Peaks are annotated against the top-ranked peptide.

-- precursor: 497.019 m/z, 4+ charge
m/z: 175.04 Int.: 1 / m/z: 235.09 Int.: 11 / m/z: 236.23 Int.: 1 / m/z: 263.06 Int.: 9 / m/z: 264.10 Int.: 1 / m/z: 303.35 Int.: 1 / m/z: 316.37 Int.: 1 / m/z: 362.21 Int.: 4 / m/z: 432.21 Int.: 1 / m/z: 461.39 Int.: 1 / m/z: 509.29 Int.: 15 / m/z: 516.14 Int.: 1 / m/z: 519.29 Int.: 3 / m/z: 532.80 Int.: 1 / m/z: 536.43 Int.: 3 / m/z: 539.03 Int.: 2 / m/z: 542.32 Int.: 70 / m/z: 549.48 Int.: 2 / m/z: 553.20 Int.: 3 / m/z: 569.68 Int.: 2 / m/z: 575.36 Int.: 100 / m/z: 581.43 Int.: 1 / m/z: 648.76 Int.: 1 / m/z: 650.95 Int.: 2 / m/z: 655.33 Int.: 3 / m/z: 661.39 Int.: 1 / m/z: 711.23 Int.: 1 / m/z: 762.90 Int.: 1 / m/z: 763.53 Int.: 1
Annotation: 235.09 a2, 263.06 b2, 362.21 b3, 509.29 y13^3+, 542.32 y14^3+, 655.33 y11^2+
Peptide: DFVVSEFTKLGAKMEKR
Est. probability: 0.99
Modified residues: none
Elemental formula: C89H145N23O26S
Calculated mass: 1984.0452 Da
Share of listed intensity explained: 45%
Cleavages seen: 4 of 16
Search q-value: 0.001
Species: Schizosaccharomyces pombe
Neutral mass: 1984.047 Da
Order not shown by the fragments: D1-F2, S5-E6, F7-R17

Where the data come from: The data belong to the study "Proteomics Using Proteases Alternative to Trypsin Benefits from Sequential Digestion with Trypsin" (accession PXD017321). Sample organism: Schizosaccharomyces pombe OY26. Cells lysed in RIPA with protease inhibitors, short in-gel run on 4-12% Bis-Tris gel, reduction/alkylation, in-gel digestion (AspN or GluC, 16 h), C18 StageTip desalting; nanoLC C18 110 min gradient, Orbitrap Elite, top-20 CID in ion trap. Experimental condition: strain: oy26; material: whole cell lysate; extract: in-gel digest with AspN. Protease for the digest: Asp-N. Run on LTQ Orbitrap Elite, fragmented with CID. The fragment scans are low resolution (about ±0.5 m/z).